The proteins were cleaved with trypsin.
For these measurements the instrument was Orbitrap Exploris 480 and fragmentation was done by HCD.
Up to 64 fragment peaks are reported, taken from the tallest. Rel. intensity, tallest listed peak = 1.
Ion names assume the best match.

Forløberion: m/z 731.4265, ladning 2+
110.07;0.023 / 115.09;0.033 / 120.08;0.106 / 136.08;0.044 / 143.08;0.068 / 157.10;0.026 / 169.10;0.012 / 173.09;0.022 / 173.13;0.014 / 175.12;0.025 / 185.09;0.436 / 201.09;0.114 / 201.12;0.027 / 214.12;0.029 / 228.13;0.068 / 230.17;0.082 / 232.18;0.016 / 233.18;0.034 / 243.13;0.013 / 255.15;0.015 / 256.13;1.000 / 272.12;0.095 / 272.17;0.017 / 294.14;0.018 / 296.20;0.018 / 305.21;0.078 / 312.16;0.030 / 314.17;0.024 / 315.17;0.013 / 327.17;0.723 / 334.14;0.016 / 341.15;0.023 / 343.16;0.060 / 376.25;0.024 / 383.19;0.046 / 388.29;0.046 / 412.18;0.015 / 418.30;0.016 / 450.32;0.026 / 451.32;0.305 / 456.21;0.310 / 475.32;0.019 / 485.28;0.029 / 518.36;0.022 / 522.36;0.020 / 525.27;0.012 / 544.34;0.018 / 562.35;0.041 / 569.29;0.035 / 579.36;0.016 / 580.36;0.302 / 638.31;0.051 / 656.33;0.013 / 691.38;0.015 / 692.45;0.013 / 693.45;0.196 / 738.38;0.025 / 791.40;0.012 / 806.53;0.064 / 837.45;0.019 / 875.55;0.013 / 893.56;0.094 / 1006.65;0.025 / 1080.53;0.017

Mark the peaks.
451.32: y1
580.36: y2
693.45: y3
806.53: y4
893.56: y5
1006.65: y6
185.09: b2
256.13: b3
327.17: b4
456.21: b5
569.29: b6
656.33: b7
562.35: y2-H2O
875.55: y5-H2O
638.31: b7-H2O
157.10: a2
228.13: a3
115.09: int. AA-CO
143.08: int. AA
173.09: int. AE-CO
173.13: int. LS-CO
201.09: int. AE
201.12: int. LS
214.12: int. AAA
243.13: int. EL
272.12: int. AAE
314.17: int. AEL
343.16: int. AAAE
305.21: whole tag

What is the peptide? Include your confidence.
[Acetyl]-AAAAELSLLEK[TMTpro]
Conf.: almost certain, 99%

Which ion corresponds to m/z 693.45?
The ion at m/z 693.45 is y3, corresponding to the last 3 residues (LEK), charge 1+.

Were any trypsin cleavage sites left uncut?
None present.